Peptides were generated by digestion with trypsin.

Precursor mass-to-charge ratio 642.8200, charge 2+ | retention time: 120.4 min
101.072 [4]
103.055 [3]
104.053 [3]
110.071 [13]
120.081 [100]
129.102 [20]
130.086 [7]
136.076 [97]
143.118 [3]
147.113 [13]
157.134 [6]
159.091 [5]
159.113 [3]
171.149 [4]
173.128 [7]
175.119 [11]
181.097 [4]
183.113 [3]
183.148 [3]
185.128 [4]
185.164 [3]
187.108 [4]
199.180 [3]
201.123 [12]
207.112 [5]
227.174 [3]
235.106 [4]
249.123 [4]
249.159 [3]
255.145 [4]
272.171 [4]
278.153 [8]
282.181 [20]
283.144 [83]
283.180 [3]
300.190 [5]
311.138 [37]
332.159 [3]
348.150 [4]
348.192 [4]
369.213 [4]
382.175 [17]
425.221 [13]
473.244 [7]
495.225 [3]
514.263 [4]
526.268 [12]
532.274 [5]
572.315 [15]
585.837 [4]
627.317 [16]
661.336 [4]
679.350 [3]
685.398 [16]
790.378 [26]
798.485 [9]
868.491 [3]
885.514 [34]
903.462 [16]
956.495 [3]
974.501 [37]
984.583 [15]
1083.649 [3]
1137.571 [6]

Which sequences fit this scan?
1. FYALYTTFMK [firm, 99%]

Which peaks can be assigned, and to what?
147.113: y1 +K
278.153: y2 +M
425.221: y3 +F
526.268: y4 +T
627.317: y5 +T
790.378: y6 +Y
903.462: y7 +L
974.501: y8 +A
1137.571: y9 +Y
311.138: b2 +FY
382.175: b3 +A
129.102: y1-H2O
130.086: y1-NH3
956.495: y8-H2O
283.144: a2
157.134: int(AL-CO)
185.128: int(AL)
207.112: int(YA-CO)
235.106: int(YA)
249.123: int(TF)
348.192: int(YAL)
104.053: immonium M
120.081: immonium F
136.076: immonium Y

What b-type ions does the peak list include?
b2 and b3.

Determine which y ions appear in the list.
y1, y2, y3, y4, y5, y6, y7, y8 and y9.

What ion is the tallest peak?
It is immonium F at m/z 120.081: the immonium ion of phenylalanine.